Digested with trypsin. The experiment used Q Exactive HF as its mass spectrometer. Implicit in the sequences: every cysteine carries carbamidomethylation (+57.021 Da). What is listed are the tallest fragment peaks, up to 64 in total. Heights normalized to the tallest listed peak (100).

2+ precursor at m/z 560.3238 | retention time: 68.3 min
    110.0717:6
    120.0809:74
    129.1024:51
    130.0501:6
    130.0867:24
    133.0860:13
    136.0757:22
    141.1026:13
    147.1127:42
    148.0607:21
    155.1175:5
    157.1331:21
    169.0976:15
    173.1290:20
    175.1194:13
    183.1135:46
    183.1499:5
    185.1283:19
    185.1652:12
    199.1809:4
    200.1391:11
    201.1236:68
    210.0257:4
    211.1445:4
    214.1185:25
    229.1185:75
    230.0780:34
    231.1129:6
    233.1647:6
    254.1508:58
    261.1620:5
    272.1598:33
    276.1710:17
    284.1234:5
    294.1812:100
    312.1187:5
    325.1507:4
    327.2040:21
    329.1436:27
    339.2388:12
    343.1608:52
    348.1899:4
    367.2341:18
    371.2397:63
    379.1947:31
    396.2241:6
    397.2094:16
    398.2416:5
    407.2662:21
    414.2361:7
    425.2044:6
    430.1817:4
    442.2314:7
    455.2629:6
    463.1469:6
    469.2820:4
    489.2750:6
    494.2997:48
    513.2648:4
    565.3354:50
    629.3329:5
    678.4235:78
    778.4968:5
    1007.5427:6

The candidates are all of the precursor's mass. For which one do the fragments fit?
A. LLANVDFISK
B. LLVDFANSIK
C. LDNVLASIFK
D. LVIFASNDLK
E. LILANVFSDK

The answer is LDNVLASIFK, option C. Matching the b and y ions to the spectrum gives 2 for A, 1 for B, 9 for C, 2 for D and 1 for E.

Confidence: 99%
Fragment matches:
m/z 147.1127: y1
m/z 294.1812: y2
m/z 407.2662: y3
m/z 494.2997: y4
m/z 565.3354: y5
m/z 678.4235: y6
m/z 229.1185: b2
m/z 343.1608: b3
m/z 442.2314: b4
m/z 129.1024: y1-H2O
m/z 130.0867: y1-NH3
m/z 276.1710: y2-H2O
m/z 325.1507: b3-H2O
m/z 425.2044: b4-NH3
m/z 201.1236: a2
m/z 414.2361: a4
m/z 157.1331: LA-CO internal
m/z 185.1283: LA internal
m/z 214.1185: NV internal
m/z 230.0780: DN internal
m/z 233.1647: IF-CO internal
m/z 254.1508: LAS-H2O internal
m/z 261.1620: IF internal
m/z 272.1598: LAS internal
m/z 327.2040: NVL internal
m/z 329.1436: DNV internal
m/z 348.1899: SIF internal
m/z 398.2416: NVLA internal
m/z 120.0809: imm F